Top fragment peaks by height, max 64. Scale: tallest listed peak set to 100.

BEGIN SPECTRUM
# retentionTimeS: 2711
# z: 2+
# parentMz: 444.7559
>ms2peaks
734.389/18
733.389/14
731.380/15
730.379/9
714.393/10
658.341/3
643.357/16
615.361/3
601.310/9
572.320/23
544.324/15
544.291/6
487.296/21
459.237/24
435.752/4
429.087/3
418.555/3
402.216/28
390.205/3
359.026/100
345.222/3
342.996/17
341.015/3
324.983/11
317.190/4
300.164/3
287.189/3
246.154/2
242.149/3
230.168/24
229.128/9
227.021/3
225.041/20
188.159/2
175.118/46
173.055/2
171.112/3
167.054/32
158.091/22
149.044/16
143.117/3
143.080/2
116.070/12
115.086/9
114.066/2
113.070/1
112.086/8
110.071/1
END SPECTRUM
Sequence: [TMT6plex]-GDGIAAR (almost certain, 99%)
Modifications: a TMT 6/10/11-plex tag on the N-terminus
Precursor error: -6.2 ppm
Intensity explained: 45%
Cleavages seen: 6 of 6
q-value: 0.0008
Residues the ladder does not order: none
What each peak is:
R-NH3 immonium 112.086
y1-NH3 158.091
y1 175.118
y2-NH3 229.128
intact tag 230.168
int GIA 242.149
y2 246.154
b1 287.189
y3-NH3 300.164
y3 317.190
b2 402.216
precursor-H2O(2+) 435.752
b3 459.237
y5 487.296
a4 544.324
b4 572.320
a5 615.361
b5 643.357
b6 714.393

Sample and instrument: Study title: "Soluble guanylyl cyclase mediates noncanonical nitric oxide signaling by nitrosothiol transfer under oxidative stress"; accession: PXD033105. Species listed for the study: Mus musculus and Rattus norvegicus. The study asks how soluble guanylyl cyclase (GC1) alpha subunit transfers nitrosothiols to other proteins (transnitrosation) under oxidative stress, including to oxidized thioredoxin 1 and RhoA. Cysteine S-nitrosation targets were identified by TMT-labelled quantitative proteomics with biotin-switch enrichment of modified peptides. Proteolysis: trypsin. Measured on Q Exactive HF.